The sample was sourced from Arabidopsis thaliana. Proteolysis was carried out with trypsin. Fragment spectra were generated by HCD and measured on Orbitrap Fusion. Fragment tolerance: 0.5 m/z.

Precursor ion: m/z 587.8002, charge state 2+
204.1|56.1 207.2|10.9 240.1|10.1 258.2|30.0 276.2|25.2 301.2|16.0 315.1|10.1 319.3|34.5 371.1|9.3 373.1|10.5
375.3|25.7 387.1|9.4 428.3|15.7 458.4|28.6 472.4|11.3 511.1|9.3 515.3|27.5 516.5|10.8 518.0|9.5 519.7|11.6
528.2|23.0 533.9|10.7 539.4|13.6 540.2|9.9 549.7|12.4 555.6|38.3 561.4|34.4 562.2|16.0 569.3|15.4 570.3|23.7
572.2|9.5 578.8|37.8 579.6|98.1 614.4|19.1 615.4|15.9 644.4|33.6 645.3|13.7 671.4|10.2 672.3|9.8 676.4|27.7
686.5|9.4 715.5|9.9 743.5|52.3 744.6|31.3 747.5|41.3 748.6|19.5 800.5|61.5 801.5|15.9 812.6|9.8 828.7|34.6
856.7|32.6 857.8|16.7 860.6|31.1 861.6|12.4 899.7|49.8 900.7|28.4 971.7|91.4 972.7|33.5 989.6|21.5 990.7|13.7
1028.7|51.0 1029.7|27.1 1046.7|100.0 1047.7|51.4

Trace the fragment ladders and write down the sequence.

The neutral mass is 1173.586 Da for the 2+ precursor at m/z 587.8002.

y series, C-terminal residue first, counted from water plus a proton (19.018):
y2 276.2: +257.2 = a gap that fits A + W, or E + K/Q, or R + T (order open)
y3 375.3: +99.1 = V
y(n) 561.4: +186.1 = a gap that fits W, or A + D, or E + G, or S + V (order open)
y(n) 676.4: +115.0 = D
y(n) 747.5: +71.1 = A
y(n) 860.6: +113.1 = L/I
y(n) 989.6: +129.0 = E
y(n) 1046.7: +57.1 = G
Step from the last y ion to MH+: 127.9 = K/Q

b-ion ladder, read starting at the N-terminus, from a single proton (1.007):
b(n) 428.3: +427.3 = residues left unassigned
b(n) 614.4: +186.1 = a gap that fits W, or A + D, or E + G, or S + V (order open)
b(n) 671.4: +57.0 = G
b(n) 800.5: +129.1 = E
b(n) 899.7: +99.2 = V
b(n) 1028.7: +129.0 = E
Going from the last b ion to the whole peptide (MH+ minus water): 127.9 = K/Q

Result: KGELADGEVEK, 1173.588 Da (calculated). Caveat: nothing in these steps tells L from I or K from Q.

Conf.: 99%
Annotated peaks:
276.2	y(2)
375.3	y(3)
428.3	b(4)
561.4	y(5)
562.2	y(5) isotope
578.8	prec-H2O 2+
614.4	b(6)
671.4	b(7)
676.4	y(6)
747.5	y(7)
748.6	y(7) isotope
800.5	b(8)
801.5	b(8) isotope
860.6	y(8)
861.6	y(8) isotope
899.7	b(9)
900.7	b(9) isotope
989.6	y(9)
990.7	y(9) isotope
1028.7	b(10)
1029.7	b(10) isotope
1046.7	y(10)
1047.7	y(10) isotope